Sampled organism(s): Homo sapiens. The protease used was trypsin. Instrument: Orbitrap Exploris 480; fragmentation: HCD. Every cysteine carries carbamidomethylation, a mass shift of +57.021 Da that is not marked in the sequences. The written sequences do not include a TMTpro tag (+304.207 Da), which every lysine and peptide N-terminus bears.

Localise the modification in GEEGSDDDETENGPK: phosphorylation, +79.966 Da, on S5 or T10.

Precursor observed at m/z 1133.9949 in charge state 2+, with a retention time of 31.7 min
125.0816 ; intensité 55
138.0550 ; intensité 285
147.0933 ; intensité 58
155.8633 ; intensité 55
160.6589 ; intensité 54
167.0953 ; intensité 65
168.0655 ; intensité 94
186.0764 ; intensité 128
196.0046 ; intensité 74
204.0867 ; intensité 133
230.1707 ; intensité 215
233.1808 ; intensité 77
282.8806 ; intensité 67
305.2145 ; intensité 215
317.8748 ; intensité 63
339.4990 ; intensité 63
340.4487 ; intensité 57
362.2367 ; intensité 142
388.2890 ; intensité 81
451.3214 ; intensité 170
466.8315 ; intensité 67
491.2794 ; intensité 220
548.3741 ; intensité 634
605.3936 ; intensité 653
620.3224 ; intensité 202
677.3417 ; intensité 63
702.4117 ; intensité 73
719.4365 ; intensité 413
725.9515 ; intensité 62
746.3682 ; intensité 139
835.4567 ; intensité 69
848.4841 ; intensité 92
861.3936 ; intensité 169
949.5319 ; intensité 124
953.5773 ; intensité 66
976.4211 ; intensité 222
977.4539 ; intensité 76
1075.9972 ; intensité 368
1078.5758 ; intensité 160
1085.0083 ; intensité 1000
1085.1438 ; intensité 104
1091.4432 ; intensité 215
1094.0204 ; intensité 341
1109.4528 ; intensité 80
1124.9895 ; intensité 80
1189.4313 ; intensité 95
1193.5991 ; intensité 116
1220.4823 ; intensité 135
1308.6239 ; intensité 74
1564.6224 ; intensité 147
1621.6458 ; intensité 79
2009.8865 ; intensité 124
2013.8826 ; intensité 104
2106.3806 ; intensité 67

Compatible with y6 at 949.5319, y7 at 1078.5758 and y8 at 1193.5991: S5. Not compatible: T10. S5 carries the modification: GEEGS(ph)DDDETENGPK.

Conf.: secure, 99%
Labelled peaks: 305.2145: tag ion, 362.2367: b1, 451.3214: y1, 491.2794: b2, 548.3741: y2, 605.3936: y3, 620.3224: b3, 677.3417: b4, 702.4117: y4-NH3, 719.4365: y4, 746.3682: b5-H3PO4, 848.4841: y5, 861.3936: b6-H3PO4, 949.5319: y6, 976.4211: b7-H3PO4, 1078.5758: y7, 1085.0083: parent-H3PO4^2, 1091.4432: b8-H3PO4, 1124.9895: parent-H2O^2, 1189.4313: b8, 1193.5991: y8, 1220.4823: b9-H3PO4, 1308.6239: y9, 1564.6224: b12-H3PO4, 1621.6458: b13-H3PO4